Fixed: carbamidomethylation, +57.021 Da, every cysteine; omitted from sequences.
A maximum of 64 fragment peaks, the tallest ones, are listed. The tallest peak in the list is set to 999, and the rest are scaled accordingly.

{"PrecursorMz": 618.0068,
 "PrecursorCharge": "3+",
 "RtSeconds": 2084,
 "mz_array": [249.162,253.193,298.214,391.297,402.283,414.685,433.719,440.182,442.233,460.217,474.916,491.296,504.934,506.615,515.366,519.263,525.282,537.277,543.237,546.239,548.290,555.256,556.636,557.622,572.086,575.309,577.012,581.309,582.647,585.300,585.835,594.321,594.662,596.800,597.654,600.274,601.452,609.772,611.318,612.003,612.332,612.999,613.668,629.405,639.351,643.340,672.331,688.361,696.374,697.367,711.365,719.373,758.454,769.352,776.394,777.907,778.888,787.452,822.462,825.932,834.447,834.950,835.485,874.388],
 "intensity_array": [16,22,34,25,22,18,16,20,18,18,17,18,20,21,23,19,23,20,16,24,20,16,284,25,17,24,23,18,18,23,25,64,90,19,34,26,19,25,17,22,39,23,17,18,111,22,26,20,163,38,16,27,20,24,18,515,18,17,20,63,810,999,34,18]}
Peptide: AILYNYREAENLKVR
Confidence: 0.99
Chemical formula: C83H134N24O24; Calculated monoisotopic mass: 1851.0003 Da; Share of listed intensity explained: 73%; Backbone bonds with an ion: 8 of 14; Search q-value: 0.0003; Protein match: Complement C3 (C3, Q2UVX4); Location: 848-862; Taxon: Bos taurus; Measured neutral mass: 1850.999 Da; Residues the ladder does not order: A1-I2, Y6-A9, K13-R15
Marked peaks:
mz,ion
298.214,b3
402.283,y3
515.366,y4
556.636,y13^3
612.003,parent-H2O^3
612.332,parent-NH3^3
629.405,y5
639.351,y10^2
696.374,y11^2
758.454,y6
777.907,y12^2
825.932,y13-NH3^2
834.447,y13^2
834.950,y13^2 M+1

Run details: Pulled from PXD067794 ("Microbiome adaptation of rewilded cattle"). Origin (species): Bos taurus. Conditions of this sample: material: feces; setting: rewilded free-ranging herd, forest and coastal foraging; extract: microbial cell protein, in-gel tryptic digest. The digesting enzyme was trypsin. Spectra from timsTOF Pro.